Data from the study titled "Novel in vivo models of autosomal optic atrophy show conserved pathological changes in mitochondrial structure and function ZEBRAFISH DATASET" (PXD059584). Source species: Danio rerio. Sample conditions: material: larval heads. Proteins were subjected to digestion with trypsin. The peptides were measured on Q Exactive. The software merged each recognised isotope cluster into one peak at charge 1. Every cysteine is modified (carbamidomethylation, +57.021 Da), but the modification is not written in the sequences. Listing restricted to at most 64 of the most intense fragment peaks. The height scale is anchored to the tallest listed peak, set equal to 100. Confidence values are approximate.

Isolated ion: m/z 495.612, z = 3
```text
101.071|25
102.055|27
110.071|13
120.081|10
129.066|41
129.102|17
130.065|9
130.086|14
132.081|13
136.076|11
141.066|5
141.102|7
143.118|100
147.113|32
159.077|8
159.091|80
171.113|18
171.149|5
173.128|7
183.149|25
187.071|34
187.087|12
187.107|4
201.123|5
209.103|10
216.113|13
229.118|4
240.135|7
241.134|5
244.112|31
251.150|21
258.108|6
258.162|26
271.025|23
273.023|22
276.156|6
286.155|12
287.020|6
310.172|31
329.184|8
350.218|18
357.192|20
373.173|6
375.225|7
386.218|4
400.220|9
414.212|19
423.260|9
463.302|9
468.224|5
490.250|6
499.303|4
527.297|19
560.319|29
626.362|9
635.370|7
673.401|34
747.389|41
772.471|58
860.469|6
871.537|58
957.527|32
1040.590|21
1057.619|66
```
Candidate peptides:
* AGEGIWVVLHLYK, almost certain
Mods: none | Monoisotopic mass: 1483.8187 Da | Share of listed intensity explained: 70% | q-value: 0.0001 | Source protein: Phosducin-like protein 3 (pdcl3, Q6P268) | Taxon: Danio rerio | Precursor neutral mass: 1483.814 Da | Residues whose order the peaks leave open: A1-G2, G4-I5
Peak labels:
```text
101.071|25 a2
102.055|27 immonium E
110.071|13 immonium H
120.081|10 n/a
129.066|41 b2
129.102|17 y1-H2O
130.065|9 n/a
130.086|14 y1-NH3
132.081|13 n/a
136.076|11 immonium Y
141.066|5 n/a
141.102|7 n/a
143.118|100 int GI-CO
147.113|32 y1
159.077|8 int GE-CO
159.091|80 immonium W
171.113|18 int GI
171.149|5 n/a
173.128|7 n/a
183.149|25 n/a
187.071|34 int GE
187.087|12 n/a
187.107|4 n/a
201.123|5 n/a
209.103|10 n/a
216.113|13 n/a
229.118|4 n/a
240.135|7 n/a
241.134|5 n/a
244.112|31 n/a
251.150|21 int LH
258.108|6 b3
258.162|26 int WV-CO
271.025|23 n/a
273.023|22 n/a
276.156|6 n/a
286.155|12 int WV
287.020|6 n/a
310.172|31 y2
329.184|8 n/a
350.218|18 int VLH
357.192|20 int GIW
373.173|6 n/a
375.225|7 n/a
386.218|4 n/a
400.220|9 n/a
414.212|19 int HLY
423.260|9 y3
463.302|9 int VLHL
468.224|5 n/a
490.250|6 n/a
499.303|4 n/a
527.297|19 int LHLY
560.319|29 y4
626.362|9 n/a
635.370|7 n/a
673.401|34 y5
747.389|41 n/a
772.471|58 y6
860.469|6 n/a
871.537|58 y7
957.527|32 n/a
1040.590|21 y8-NH3
1057.619|66 y8
```